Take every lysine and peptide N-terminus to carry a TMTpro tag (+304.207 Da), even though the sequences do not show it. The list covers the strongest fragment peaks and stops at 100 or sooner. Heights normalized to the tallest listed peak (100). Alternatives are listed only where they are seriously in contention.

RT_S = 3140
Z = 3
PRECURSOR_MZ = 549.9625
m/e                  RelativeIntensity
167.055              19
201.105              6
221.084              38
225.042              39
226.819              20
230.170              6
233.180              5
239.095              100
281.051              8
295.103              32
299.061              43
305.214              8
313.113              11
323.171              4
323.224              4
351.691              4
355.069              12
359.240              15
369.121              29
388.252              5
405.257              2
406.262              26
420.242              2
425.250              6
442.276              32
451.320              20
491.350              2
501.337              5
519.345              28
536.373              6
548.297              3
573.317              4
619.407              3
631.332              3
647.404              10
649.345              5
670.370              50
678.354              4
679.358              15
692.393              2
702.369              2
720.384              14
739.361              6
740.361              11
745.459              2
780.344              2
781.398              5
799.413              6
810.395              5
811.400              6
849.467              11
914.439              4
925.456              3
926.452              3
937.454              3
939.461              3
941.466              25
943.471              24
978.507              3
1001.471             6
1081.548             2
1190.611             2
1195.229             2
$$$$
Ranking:
#1 TLQSDEPMPVAR, confident, 99%
Modifications: only the fixed ones | Chemical formula: C64[13C]7H119N17[15N]2O23S | Monoisotopic mass: 1646.8622 Da | Intensity explained: 27% | Bonds covered: 8 of 11 | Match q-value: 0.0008 | Precursor neutral mass: 1646.866 Da | Stretches of unproven order: P9-R12
Marked peaks: y_6 = 670.37, y_4 = 442.28, b_2 = 519.35, b_1 = 406.26, b_5 = 849.47, b_3 = 647.40, cleaved tag = 305.21, y_7 = 799.41, y_4-NH3 = 425.25, y_9 = 1001.47, b_2-H2O = 501.34, y_7-H2O = 781.40, y_5 = 573.32, y_8 = 914.44, a_3 = 619.41, b_6 = 978.51, a_2 = 491.35

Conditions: Proteins were cut into peptides with trypsin. Measured on Orbitrap Fusion Lumos.